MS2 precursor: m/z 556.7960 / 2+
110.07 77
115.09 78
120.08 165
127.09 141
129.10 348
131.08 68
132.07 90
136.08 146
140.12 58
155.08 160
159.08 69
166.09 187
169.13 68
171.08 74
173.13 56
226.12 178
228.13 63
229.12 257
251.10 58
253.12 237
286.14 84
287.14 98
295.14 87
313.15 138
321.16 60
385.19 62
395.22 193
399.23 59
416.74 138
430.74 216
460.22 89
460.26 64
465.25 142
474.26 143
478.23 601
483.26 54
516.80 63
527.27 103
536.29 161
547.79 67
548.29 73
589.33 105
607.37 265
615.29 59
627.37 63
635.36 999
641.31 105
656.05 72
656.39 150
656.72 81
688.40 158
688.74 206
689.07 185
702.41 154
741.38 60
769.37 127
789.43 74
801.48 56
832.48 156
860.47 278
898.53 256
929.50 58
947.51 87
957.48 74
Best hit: LERHVPGASF
Est. probability: 0.99
Formula: C50H77N15O14
Error: +0.0 ppm
Source protein: Thiosulfate sulfurtransferase (TST, Q16762)
Residues: 49-58
Taxon: Homo sapiens
Observed mass: 1111.577 Da
Order not shown by the fragments: L1-R3, P6-G7
Peaks accounted for: y1 166.09, y2 253.12, y5 478.23, b3 399.23, b4 536.29, b5 635.36, b7 789.43, b7²⁺ 395.22, b8 860.47, b8²⁺ 430.74, b9 947.51, b9²⁺ 474.26, y5-H2O 460.22, b9-H2O 929.50, b9-H2O²⁺ 465.25, a5 607.37, a8 832.48, precursor-H2O²⁺ 547.79, int(PG-CO) 127.09, int(AS-CO) 131.08, int(PG) 155.08, int(AS) 159.08, int(PGA) 226.12, int(PGAS) 313.15, immonium H 110.07, immonium F 120.08, precursor-H2O²⁺ 13C 548.29
Apparently also in the isolation window: ANRGQNQPVLNITNK, 3+, precursor 556.30. Ions: b5 527.27, y5 589.33, b6 641.31, y6 702.41, b7 769.37, y7 801.48, y8 898.53

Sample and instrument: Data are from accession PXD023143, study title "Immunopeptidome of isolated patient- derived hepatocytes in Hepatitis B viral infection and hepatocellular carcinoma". Source organism: Homo sapiens. Experimental condition: extract: HLA-I bound peptides (immunoprecipitation). Protease: none. Which instrument and fragmentation? Orbitrap Fusion Lumos and HCD.